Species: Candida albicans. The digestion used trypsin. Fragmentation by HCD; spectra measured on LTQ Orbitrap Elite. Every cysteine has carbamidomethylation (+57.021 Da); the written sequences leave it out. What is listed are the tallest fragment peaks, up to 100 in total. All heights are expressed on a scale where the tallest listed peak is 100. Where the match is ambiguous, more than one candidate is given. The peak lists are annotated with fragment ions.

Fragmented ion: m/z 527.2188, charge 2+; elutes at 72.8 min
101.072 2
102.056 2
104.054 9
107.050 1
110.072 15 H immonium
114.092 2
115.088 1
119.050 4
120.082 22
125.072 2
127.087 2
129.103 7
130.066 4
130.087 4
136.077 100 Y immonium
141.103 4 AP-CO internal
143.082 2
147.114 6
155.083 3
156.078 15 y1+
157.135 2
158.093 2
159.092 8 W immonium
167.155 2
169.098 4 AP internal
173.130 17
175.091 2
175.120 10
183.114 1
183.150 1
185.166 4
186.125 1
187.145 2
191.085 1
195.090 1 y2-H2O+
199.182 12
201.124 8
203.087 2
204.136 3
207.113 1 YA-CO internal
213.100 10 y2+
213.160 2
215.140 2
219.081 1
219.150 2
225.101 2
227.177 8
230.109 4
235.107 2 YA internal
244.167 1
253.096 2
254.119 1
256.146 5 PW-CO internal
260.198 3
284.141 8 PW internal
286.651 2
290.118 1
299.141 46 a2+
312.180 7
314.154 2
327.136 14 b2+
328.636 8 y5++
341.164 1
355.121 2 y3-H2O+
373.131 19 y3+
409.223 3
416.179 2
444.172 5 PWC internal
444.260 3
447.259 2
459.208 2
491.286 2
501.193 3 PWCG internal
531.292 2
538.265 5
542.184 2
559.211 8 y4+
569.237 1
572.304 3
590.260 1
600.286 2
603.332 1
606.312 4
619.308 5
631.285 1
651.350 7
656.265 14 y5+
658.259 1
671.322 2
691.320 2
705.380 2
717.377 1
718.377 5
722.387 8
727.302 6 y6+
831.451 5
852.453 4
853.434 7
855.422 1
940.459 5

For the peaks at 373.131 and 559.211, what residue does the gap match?
gap=186.080; residue=tryptophan (W); residue mass=186.079

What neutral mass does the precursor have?
In daltons, 1052.423, from (m/z − 1.00728) × 2.

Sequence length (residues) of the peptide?
8 residues long.

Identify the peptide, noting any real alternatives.
YYAPWCGH, 99%

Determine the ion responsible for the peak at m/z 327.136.
The identity of the m/z 327.136 peak is b2+: the first 2 residues (YY), charge 1+.